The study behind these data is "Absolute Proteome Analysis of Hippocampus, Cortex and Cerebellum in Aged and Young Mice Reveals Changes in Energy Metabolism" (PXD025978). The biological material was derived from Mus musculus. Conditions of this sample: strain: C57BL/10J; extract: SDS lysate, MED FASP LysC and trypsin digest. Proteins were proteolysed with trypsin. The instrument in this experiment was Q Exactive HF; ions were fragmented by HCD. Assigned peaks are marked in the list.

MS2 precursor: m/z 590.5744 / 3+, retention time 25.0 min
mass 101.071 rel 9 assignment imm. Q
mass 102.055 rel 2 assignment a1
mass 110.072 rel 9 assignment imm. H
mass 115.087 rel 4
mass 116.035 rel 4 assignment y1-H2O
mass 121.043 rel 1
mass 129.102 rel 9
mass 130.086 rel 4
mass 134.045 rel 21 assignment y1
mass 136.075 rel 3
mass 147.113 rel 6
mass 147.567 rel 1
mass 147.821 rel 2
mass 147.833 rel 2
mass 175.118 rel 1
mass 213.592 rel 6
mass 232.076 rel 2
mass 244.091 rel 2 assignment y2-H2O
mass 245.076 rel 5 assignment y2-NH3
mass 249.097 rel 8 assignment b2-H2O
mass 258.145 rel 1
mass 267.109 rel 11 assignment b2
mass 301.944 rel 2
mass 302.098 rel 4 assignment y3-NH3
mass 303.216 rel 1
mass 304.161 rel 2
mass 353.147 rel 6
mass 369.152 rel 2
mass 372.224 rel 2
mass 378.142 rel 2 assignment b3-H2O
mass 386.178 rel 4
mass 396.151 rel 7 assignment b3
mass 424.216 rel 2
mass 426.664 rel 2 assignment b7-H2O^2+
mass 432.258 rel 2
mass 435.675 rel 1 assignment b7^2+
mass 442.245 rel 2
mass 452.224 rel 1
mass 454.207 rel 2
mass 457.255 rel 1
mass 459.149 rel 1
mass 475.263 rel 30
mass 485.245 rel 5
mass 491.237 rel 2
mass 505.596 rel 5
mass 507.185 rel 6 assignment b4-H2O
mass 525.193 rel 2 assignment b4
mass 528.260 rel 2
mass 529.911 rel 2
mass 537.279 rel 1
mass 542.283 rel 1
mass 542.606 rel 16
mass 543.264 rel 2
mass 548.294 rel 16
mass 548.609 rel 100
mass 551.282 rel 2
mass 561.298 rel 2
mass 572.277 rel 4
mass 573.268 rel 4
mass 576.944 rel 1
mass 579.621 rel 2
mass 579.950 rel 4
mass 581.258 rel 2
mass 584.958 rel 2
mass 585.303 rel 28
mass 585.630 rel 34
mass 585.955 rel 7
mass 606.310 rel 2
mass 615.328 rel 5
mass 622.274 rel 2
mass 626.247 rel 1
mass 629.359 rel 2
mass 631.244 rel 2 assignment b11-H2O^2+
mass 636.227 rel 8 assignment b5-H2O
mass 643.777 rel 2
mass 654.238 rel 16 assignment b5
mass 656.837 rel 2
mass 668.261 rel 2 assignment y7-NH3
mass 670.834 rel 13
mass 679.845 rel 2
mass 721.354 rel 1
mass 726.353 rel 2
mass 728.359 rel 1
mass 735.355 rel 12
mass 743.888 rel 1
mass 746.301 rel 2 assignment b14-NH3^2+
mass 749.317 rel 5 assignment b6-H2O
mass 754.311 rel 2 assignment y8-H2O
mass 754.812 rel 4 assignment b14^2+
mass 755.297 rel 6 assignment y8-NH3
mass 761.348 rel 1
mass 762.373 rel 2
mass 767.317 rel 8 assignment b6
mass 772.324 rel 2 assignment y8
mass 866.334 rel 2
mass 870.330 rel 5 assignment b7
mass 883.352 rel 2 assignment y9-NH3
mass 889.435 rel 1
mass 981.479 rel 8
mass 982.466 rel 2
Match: EHEEELCQSGHATGQD
Certainty: near certain
Competing matches: n/a
Chemical formula: C69H104N22O31S | Precursor error: +3.1 ppm | Matched intensity: 28% | Bonds covered: 9 of 15 | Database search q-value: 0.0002 | Protein: Gasdermin-E (Gsdme, Q9Z2D3) | Protein positions: 497-512 | Protein's organism: Mus musculus | Stretches of unproven order: E1-H2, S9-G14